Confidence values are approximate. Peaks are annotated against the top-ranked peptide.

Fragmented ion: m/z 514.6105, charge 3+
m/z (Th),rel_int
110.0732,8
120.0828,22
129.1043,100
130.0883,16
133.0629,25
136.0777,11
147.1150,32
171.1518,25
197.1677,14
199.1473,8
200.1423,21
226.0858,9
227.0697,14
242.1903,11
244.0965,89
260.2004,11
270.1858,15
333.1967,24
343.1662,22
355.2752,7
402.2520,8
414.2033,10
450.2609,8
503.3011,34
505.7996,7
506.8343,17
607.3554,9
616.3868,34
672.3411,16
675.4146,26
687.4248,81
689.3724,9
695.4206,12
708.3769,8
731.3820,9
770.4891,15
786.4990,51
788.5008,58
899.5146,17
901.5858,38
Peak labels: none
Assignment: not identified

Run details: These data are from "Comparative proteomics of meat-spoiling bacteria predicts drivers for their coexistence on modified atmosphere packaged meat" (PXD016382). Sample conditions: material: bacterial cells; medium: meat simulation medium; time: exponential growth phase. The proteins had been digested by trypsin. Spectra from Q Exactive HF-X, fragmentation method HCD.